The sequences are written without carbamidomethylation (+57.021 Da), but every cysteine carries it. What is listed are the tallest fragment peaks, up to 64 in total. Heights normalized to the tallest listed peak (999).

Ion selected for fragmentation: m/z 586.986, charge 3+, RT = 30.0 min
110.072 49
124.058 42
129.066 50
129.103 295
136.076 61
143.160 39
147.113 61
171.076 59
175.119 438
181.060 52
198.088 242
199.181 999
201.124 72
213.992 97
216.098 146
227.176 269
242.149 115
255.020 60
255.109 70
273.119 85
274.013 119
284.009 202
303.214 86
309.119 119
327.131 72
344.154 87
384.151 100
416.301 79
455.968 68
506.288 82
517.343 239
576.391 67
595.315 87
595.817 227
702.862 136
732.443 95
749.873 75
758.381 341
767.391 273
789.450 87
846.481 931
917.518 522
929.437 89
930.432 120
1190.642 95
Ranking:
1. LLQSQGSQAGGSQTLKR [99%]
Mods: none; Formula: C72H127N25O26; Calculated mass: 1757.9384 Da; From protein: Septin-6 (SEPTIN6, Q14141); Organism: Homo sapiens; Neutral mass: 1757.936 Da; Residues the ladder does not order: S4-Q5, G6-Q8, S12-Q13
Annotation: a_2 (199.181); y_8 (846.481); y_9 (917.518); y_1 (175.119); y_15-NH3 2+ (758.381); b_2 (227.176); int. QS-H2O (198.088); y_4 (517.343); int. QS (216.098); y_14 2+ (702.862); int. LQ (242.149); y_6 (732.443); y_12 2+ (595.315); y_7 (789.450); y_2 (303.214); int. SQG (273.119); y_3 (416.301); int. SQG-H2O (255.109); int. AG (129.066)

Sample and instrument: Sample: Homo sapiens. For these spectra the fragmentation method was HCD.